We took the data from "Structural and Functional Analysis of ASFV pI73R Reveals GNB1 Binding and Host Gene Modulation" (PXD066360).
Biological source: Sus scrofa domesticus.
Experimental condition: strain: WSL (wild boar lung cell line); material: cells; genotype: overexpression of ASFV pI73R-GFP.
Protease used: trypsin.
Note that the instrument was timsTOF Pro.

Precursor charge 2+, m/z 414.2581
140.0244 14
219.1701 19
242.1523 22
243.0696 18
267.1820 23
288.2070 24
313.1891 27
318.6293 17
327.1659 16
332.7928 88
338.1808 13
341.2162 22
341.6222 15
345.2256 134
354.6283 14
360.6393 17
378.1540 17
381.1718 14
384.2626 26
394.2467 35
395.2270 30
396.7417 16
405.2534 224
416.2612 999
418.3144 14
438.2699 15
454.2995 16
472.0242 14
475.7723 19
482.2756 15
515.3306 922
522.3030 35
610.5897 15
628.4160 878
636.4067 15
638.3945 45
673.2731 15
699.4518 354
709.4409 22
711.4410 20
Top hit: QALVAGLR, probability 99%
Modified residues: none; Monoisotopic mass: 826.5025 Da; Mass error: -1.0 ppm; Matched intensity: 87%; Bonds covered: 6 of 7; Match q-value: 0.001; Precursor neutral mass: 826.502 Da
Ions assigned: y2 (288.2070); y3 (345.2256); y4 (416.2612); y5 (515.3306); y6 (628.4160); y7 (699.4518); b3 (313.1891); b4-18 (394.2467); b4-17 (395.2270); b6-18 (522.3030); prec-18(2+) (405.2534); AGL internal (242.1523)